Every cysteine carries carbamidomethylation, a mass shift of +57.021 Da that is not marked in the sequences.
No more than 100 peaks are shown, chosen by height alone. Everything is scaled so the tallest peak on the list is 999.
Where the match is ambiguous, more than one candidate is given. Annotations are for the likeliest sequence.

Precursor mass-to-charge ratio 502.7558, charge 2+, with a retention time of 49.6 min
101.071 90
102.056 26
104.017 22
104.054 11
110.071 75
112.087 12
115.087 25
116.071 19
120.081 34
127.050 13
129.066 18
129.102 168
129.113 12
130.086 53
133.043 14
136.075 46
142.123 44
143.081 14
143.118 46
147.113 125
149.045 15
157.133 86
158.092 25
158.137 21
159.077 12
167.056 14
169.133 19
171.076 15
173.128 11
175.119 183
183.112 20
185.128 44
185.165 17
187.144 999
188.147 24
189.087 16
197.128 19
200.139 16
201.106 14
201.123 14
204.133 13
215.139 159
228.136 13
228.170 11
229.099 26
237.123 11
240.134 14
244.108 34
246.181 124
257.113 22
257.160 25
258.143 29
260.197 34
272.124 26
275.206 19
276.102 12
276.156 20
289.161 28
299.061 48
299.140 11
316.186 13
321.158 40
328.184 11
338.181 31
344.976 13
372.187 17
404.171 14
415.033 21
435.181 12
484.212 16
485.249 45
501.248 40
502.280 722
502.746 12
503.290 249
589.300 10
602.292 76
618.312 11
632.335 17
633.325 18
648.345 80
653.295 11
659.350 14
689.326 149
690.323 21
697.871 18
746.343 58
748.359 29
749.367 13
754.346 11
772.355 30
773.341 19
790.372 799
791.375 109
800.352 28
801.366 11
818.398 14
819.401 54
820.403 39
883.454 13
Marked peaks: 175.119 = y1, 338.181 = y2, 602.292 = y4, 689.326 = y5, 790.372 = y6, 215.139 = b2, 316.186 = b3, 158.092 = y1-NH3, 321.158 = y2-NH3, 484.212 = y3-NH3, 772.355 = y6-H2O, 773.341 = y6-NH3, 197.128 = b2-H2O, 187.144 = a2, 171.076 = TS-H2O internal, 189.087 = TS internal, 112.087 = imm R-NH3, 129.113 = imm R, 136.075 = imm Y, 188.147 = a2 isotope, 690.323 = y5 isotope, 791.375 = y6 isotope
First choice: TITSTYYR
How sure: near certain, 99%
Molecular formula: C45H69N11O15
Theoretical neutral mass: 1003.4975 Da
Error: -0.4 ppm
Species: Mus musculus

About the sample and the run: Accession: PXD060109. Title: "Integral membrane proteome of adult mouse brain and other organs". The sample originates from Mus musculus. Sample details: genotype: wild type; material: forebrain; extract: integral membrane fraction (carbonate-extracted); time: adult. Enzyme: trypsin.